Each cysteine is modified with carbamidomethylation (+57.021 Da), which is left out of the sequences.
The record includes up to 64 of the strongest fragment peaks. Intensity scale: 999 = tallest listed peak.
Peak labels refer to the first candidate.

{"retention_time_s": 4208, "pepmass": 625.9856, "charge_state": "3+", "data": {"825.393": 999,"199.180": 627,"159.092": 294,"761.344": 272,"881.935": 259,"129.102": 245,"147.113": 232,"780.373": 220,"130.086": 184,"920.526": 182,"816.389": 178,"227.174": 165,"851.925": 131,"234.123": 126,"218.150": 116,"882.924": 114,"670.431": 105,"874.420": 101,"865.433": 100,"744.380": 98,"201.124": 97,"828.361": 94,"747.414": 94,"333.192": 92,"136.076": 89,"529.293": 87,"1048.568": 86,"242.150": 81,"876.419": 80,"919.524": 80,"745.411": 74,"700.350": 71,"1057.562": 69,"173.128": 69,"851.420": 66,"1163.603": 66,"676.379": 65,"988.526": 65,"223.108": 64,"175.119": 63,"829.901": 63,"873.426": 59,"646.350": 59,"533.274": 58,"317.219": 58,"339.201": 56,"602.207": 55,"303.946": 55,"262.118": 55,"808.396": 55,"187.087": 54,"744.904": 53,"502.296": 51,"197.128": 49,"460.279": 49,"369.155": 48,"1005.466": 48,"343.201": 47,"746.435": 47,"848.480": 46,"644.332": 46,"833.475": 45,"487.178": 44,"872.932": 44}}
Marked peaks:
147.11  y1
218.15  y2
317.22  y3
919.52  y8
460.28  y8++
1048.57  y9
1163.60  y10
700.35  y12++
825.39  y14++
881.94  y15++
227.17  b2
828.36  b7
780.37  b13++
829.90  b14++
865.43  b15++
129.10  y1-H2O
130.09  y1-NH3
201.12  y2-NH3
816.39  y14-H2O++
872.93  y15-H2O++
873.43  y15-NH3++
199.18  a2
487.18  internal SYVD(na)
136.08  immonium Y
Likeliest peptide: LLSYVDDEAFIRDVAK and a sodium ion in place of a proton (+21.982 Da), position not fixed by the fragments
How sure: 90%

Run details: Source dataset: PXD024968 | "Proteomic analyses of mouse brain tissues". The biological material was derived from Mus musculus. Digestion of the proteins employed trypsin. The fragmentation method was HCD, and the measurements were made on Q Exactive HF.